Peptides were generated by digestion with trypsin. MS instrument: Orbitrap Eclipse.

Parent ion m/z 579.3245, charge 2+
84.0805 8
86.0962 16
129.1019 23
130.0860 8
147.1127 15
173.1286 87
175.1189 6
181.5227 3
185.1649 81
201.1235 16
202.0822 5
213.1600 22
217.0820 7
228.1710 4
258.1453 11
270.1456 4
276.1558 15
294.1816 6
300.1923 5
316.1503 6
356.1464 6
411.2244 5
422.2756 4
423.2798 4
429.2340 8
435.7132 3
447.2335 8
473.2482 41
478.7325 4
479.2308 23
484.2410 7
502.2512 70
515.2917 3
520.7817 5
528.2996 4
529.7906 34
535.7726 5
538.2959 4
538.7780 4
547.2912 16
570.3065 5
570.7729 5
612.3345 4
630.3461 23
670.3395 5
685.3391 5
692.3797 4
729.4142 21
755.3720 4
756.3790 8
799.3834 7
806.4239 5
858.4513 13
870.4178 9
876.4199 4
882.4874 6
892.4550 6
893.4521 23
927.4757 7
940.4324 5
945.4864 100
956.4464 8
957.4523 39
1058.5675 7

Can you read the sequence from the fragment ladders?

The precursor at m/z 579.3245, charge 2+, has a neutral mass of 1156.634 Da.

For the y series, read from the C-terminus and start from water plus a proton (19.018):
y1 147.1127: +128.0949 = K
y2 276.1558: +129.0431 = E
y4 502.2512: +226.0954 = a gap consistent with E + P
y5 630.3461: +128.0949 = K
y6 729.4142: +99.0681 = V
y7 858.4513: +129.0371 = E
y8 945.4864: +87.0351 = S
y9 1058.5675: +113.0811 = L/I
Spacing between the final y ion and MH+: 99.07 = V

We read the b series from the N-terminus, starting from a proton (1.007):
b2 213.1600: +212.1527 = a gap consistent with L/I + V
b3 300.1923: +87.0323 = S
b4 429.2340: +129.0417 = E
b5 528.2996: +99.0656 = V
b 882.4874: +354.1878 = a stretch that the mass alone does not identify
Last b ion to MH+ minus water: 257.14 = a gap consistent with E + K, or R + T

Together the steps give VLSEVK[gap 226.0954]EK, with each open stretch written as its mass. Leu and Ile weigh the same, so both are written L.

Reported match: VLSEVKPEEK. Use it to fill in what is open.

Gap 226.0954 -> PE (226.095)
Total: 1156.634 Da calculated, 1156.634 Da from the precursor.

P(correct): 99%
Annotation: 147.1127 [y1+]; 276.1558 [y2+]; 502.2512 [y4+]; 630.3461 [y5+]; 729.4142 [y6+]; 858.4513 [y7+]; 945.4864 [y8+]; 473.2482 [y8++]; 1058.5675 [y9+]; 529.7906 [y9++]; 213.1600 [b2+]; 300.1923 [b3+]; 429.2340 [b4+]; 528.2996 [b5+]; 882.4874 [b8+]; 129.1019 [y1-H2O+]; 130.0860 [y1-NH3+]; 258.1453 [y2-H2O+]; 484.2410 [y4-H2O+]; 612.3345 [y5-H2O+]; 927.4757 [y8-H2O+]; 520.7817 [y9-H2O++]; 411.2244 [b4-H2O+]; 185.1649 [a2+]; 173.1286 [internal LS-CO]; 201.1235 [internal LS]; 217.0820 [internal SE]; 228.1710 [internal VK]; 316.1503 [internal SEV]; 356.1464 [internal PEE]; 84.0805 [Imm-K-NH3]; 86.0962 [Imm-L/I]